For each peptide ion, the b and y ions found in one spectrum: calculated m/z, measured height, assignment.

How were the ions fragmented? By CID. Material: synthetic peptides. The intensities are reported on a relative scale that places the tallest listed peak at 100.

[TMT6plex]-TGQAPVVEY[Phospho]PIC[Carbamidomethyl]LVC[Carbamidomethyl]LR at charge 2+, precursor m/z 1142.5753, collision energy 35
331.2179  4 <b1>
388.2393  8 <b2>
448.2337  12 <y3>
515.7805  4 <y8++>
516.2979  56 <b3>
547.3021  6 <y4>
587.3350  80 <b4>
660.3862  15 <y5>
684.3878  9 <b5>
701.8166  1 <y10++>
783.4562  50 <b6>
800.8850  1 <y12++>
820.4168  23 <y6>
849.4114  6 <y13++>
882.5247  38 <b7>
884.9299  2 <y14++>
933.5009  3 <y7>
948.9592  1 <y15++>
977.4700  4 <y16++>
1011.5672  57 <b8>
1030.5536  54 <y8>
1254.5969  33 <b9>
1273.5833  47 <y9>
1351.6497  1 <b10>
1402.6259  5 <y10>
1464.7338  13 <b11>
1501.6943  49 <y11>
1600.7627  18 <y12>
1624.7644  6 <b12>
1697.8154  100 <y13>
1737.8484  7 <b13>
1768.8525  20 <y14>
1836.9169  14 <b14>
1953.9326  8 <y16>
1996.9475  2 <b15>

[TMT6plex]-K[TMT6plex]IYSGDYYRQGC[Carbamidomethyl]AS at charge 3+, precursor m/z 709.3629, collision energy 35
294.2177  17 <b1++>
337.1176  20 <y3>
350.7597  22 <b2++>
432.2914  29 <b3++>
475.8074  8 <b4++>
504.3181  8 <b5++>
522.1977  2 <y5>
561.8316  100 <b6++>
587.4281  7 <b1>
588.7405  3 <y10++>
643.3633  22 <b7++>
678.2988  8 <y6>
700.5121  1 <b2>
724.8950  23 <b8++>
802.9455  13 <b9++>
841.3621  9 <y7>
863.5755  2 <b3>
866.9748  3 <b10++>
895.4855  5 <b11++>
950.6075  2 <b4>
975.5009  10 <b12++>
1004.4254  50 <y8>
1007.6290  3 <b5>
1011.0194  3 <b13++>
1119.4524  3 <y9>
1122.6559  4 <b6>
1176.4739  9 <y10>
1263.5059  12 <y11>
1285.7192  1 <b7>
1426.5692  7 <y12>
1539.6533  3 <y13>

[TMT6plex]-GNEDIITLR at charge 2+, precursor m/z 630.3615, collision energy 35
287.1917  2 <b1>
288.2030  3 <y2>
389.2507  2 <y3>
401.2346  5 <b2>
430.2478  3 <y7++>
487.2693  9 <y8++>
502.3347  9 <y4>
530.2772  13 <b3>
615.4188  100 <y5>
645.3041  78 <b4>
730.4457  11 <y6>
758.3882  28 <b5>
859.4883  8 <y7>
871.4723  19 <b6>
972.5200  9 <b7>
973.5313  9 <y8>
1085.6040  7 <b8>

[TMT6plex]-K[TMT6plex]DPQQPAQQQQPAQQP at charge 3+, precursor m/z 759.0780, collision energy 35
351.7312  1 <b2++>
528.3161  5 <b5++>
540.2776  10 <y5>
612.3611  3 <b7++>
668.3362  1 <y6>
676.3903  3 <b8++>
702.4550  1 <b2>
740.4196  4 <b9++>
804.4489  9 <b10++>
868.4782  100 <b11++>
952.5231  10 <b13++>
1016.5524  28 <b14++>
1080.5818  12 <b15++>

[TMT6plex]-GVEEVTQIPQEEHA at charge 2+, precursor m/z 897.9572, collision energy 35
287.1917  1 <b1>
356.1565  3 <y3>
386.2601  2 <b2>
412.2009  1 <y7++>
485.1991  5 <y4>
515.3027  5 <b3>
613.2576  9 <y5>
640.8095  7 <y11++>
644.3453  11 <b4>
710.3104  72 <y6>
743.4137  17 <b5>
754.8650  2 <y13++>
823.3945  14 <y7>
844.4614  23 <b6>
853.4333  54 <b13++>
951.4531  1 <y8>
972.5200  34 <b7>
1052.5007  4 <y9>
1085.6040  100 <b8>
1151.5691  2 <y10>
1280.6117  4 <y11>
1310.7153  5 <b10>
1409.6543  2 <y12>
1439.7579  4 <b11>
1568.8005  13 <b12>

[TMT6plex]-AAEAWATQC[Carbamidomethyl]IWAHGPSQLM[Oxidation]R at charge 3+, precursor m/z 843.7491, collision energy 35
301.2073  8 <b1>
372.2444  8 <b2>
471.2347  23 <y8++>
501.2870  23 <b3>
572.3242  31 <b4>
650.3290  8 <y5>
656.3350  15 <y11++>
736.3503  31 <y12++>
747.3818  38 <y6>
758.4034  46 <b5>
800.3796  46 <y13++>
804.4033  100 <y7>
829.4406  62 <b6>
850.9034  8 <y14++>
863.4221  46 <b13++>
886.4220  8 <y15++>
891.9328  54 <b14++>
930.4882  31 <b7>
941.4622  62 <y8>
979.4616  15 <y16++>
983.9752  8 <b16++>
1012.4993  38 <y9>
1014.9802  23 <y17++>
1048.0045  15 <b17++>
1058.5469  23 <b8>
1079.5015  23 <y18++>
1104.5465  15 <b18++>
1115.0200  8 <y19++>
1178.0642  23 <b19++>
1198.5786  23 <y10>
1218.5775  23 <b9>
1311.6626  8 <y11>
1331.6615  31 <b10>
1517.7408  15 <b11>
1588.7780  23 <b12>

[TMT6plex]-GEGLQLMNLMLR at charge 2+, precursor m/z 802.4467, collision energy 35
287.1917  14 <b1>
288.2030  8 <y2>
389.2091  4 <y6++>
416.2343  61 <b2>
419.2435  11 <y3>
445.7512  3 <y7++>
473.2557  43 <b3>
532.3276  14 <y4>
566.3225  1 <y9++>
586.3398  57 <b4>
594.8332  14 <y10++>
646.3705  25 <y5>
659.3545  10 <y11++>
714.3984  100 <b5>
777.4109  39 <y6>
827.4824  78 <b6>
890.4951  36 <y7>
958.5229  47 <b7>
1018.5536  44 <y8>
1072.5658  56 <b8>
1131.6377  21 <y9>
1185.6499  50 <b9>
1188.6592  82 <y10>
1316.6904  33 <b10>
1317.7018  39 <y11>
1429.7744  44 <b11>

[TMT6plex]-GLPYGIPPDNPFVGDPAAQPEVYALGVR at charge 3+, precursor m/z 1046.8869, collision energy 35
331.2088  2 <y3>
400.2757  3 <b2>
444.2929  2 <y4>
497.3285  1 <b3>
515.3300  5 <y5>
601.8300  2 <y11++>
637.3486  2 <y12++>
660.3918  5 <b4>
678.3933  10 <y6>
685.8750  18 <y13++>
717.4133  7 <b5>
743.3884  3 <y14++>
771.8992  4 <y15++>
777.4617  2 <y7>
821.4334  5 <y16++>
830.4974  100 <b6>
894.9676  2 <y17++>
906.5043  5 <y8>
927.5501  3 <b7>
943.4940  10 <y18++>
1000.5154  6 <y19++>
1003.5571  71 <y9>
1024.6029  21 <b8>
1106.5553  1 <y21++>
1131.6157  20 <y10>
1139.6299  6 <b9>
1155.0817  69 <y22++>
1202.6528  10 <y11>
1211.6237  2 <y23++>
1240.1344  2 <y24++>
1253.6727  9 <b10>
1273.6899  2 <y12>
1321.6661  3 <y25++>
1350.7255  2 <b11>
1370.1925  3 <y26++>
1370.7427  17 <y13>
1426.7345  2 <y27++>
1485.7697  3 <y14>
1497.7939  3 <b12>
1542.7911  7 <y15>
1596.8623  9 <b13>
1653.8838  1 <b14>
1768.9108  8 <b15>
1937.0006  3 <b17>

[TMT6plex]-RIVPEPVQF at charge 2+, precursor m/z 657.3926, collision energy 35
294.1448  10 <y2>
348.2419  1 <b4++>
386.2713  5 <b1>
393.2133  2 <y3>
412.7632  15 <b5++>
461.2896  28 <b6++>
490.2660  24 <y4>
499.3554  4 <b2>
510.8238  38 <b7++>
574.8531  100 <b8++>
598.4238  34 <b3>
619.3086  1 <y5>
695.4766  2 <b4>
716.3614  16 <y6>
815.4298  2 <y7>
824.5192  48 <b5>
921.5719  1 <b6>
1020.6403  46 <b7>
1148.6989  2 <b8>

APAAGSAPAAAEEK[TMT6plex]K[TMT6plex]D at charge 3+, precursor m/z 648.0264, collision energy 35
240.1343  4 <b3>
311.1714  4 <b4>
368.1928  2 <b5>
424.7839  1 <y3++>
455.2249  2 <b6>
489.3052  1 <y4++>
491.3027  2 <y2>
526.2620  9 <b7>
553.8265  1 <y5++>
589.3451  4 <y6++>
624.8636  39 <y7++>
660.3822  2 <y8++>
708.9086  100 <y9++>
744.4271  23 <y10++>
787.9431  23 <y11++>
816.4539  65 <y12++>
848.5605  1 <y3>
851.9724  31 <y13++>
887.4910  31 <y14++>

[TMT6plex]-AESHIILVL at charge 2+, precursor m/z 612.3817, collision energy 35
327.6741  3 <b4++>
384.2161  9 <b5++>
440.7581  31 <b6++>
497.3002  100 <b7++>
546.8344  62 <b8++>
654.3409  2 <b4>
767.4249  4 <b5>
880.5090  5 <b6>
993.5930  1 <b7>